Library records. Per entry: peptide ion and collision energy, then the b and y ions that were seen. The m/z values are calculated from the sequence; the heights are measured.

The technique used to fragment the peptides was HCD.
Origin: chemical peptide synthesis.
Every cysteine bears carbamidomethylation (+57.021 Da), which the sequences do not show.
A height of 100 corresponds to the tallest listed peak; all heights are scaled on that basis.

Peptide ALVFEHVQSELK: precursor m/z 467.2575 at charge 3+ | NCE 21
147.113|1 y1; 185.128|22 b2; 260.197|3 y2; 284.197|3 b3; 420.732|3 y7^2+
485.254|5 y8^2+; 558.788|33 y9^2+; 604.330|2 y5; 608.322|100 y10^2+; 664.864|5 y11^2+
703.398|1 y6; 840.457|1 y7

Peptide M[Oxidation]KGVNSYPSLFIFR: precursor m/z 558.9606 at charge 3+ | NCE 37
167.083|12 b3^2+; 175.119|31 y1; 322.187|22 y2; 333.159|6 b3; 435.271|35 y3
440.258|15 y7^2+; 546.270|13 b5; 582.340|100 y4; 633.302|15 b6; 695.424|54 y5
782.456|89 y6; 796.366|17 b7; 879.509|61 y7

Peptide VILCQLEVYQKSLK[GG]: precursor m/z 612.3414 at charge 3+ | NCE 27
213.160|94 b2; 261.156|70 y1; 326.244|15 b3; 374.240|16 y2; 440.748|13 y6^2+
461.272|18 y3; 486.274|7 b4; 490.282|8 y7^2+; 589.367|36 y4; 614.333|21 b5
675.375|12 y10^2+; 717.425|46 y5; 727.417|21 b6; 731.392|7 b12^2+; 755.390|85 y11^2+
811.932|100 y12^2+; 856.460|34 b7; 880.489|81 y6; 955.528|19 b8; 979.557|42 y7
1108.600|35 y8; 1221.684|17 y9

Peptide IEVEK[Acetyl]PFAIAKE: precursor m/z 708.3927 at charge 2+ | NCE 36
148.060|1 y1; 243.134|100 b2; 276.155|23 y2; 342.202|11 b3; 347.193|23 y3
388.221|3 y7^2+; 460.277|12 y4; 471.245|3 b4; 473.274|5 y8^2+; 531.314|15 y5
587.329|2 y10^2+; 641.350|2 b5; 678.382|6 y6; 775.435|66 y7; 945.540|16 y8
956.509|2 b8; 1074.583|9 y9; 1173.651|10 y10; 1302.694|2 y11

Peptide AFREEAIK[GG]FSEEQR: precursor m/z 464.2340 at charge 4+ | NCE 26
175.119|8 y1; 188.111|2 b3^2+; 219.113|5 b2; 252.632|2 b4^2+; 303.178|27 y2
317.153|11 b5^2+; 324.651|4 y5^2+; 352.672|12 b6^2+; 353.858|2 b8^3+; 375.214|4 b3
398.185|12 y6^2+; 409.214|2 b7^2+; 431.891|2 b10^3+; 432.220|50 y3; 504.257|7 b4
519.254|100 y7^2+; 530.283|7 b8^2+; 545.941|18 y12^3+; 561.263|34 y4; 575.796|40 y8^2+
594.964|27 y13^3+; 603.817|2 b9^2+; 611.315|12 y9^2+; 633.299|36 b5; 648.295|57 y5
704.336|60 b6; 795.363|41 y6; 817.420|18 b7; 818.408|7 y12^2+; 1037.501|4 y7

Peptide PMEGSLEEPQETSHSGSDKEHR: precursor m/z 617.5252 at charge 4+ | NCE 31
175.119|17 y1; 229.101|14 b2; 285.161|2 y4^2+; 312.178|20 y2; 358.143|18 b3
414.194|3 y11^3+; 414.702|1 y7^2+; 415.165|9 b4; 441.220|5 y3; 458.218|7 y8^2+
502.197|19 b5; 526.747|9 y9^2+; 532.245|94 y14^3+; 569.315|9 y4; 570.263|12 y10^2+
615.281|18 b6; 620.787|27 y11^2+; 676.293|18 b19^3+; 684.342|2 y5; 685.308|43 y12^2+
744.323|23 b7; 749.337|21 y13^2+; 771.374|4 y6; 797.864|100 y14^2+; 828.396|11 y7
862.385|9 y15^2+; 873.366|17 b8; 915.428|13 y8; 926.906|6 y16^2+; 983.448|2 y17^2+
1052.487|4 y9; 1055.475|2 y19^2+; 1139.519|3 y10; 1240.567|2 y11; 1369.609|1 y12

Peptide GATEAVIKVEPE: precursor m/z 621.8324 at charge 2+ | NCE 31
129.066|2 b2; 148.060|5 y1; 230.114|12 b3; 245.113|100 y2; 359.156|4 b4
374.156|3 y3; 430.193|10 b5; 473.224|1 y4; 529.262|13 b6; 601.319|14 y5
642.346|6 b7; 714.403|23 y6; 770.441|2 b8; 813.472|14 y7; 869.509|8 b9
884.509|13 y8; 998.552|21 b10; 1013.551|4 y9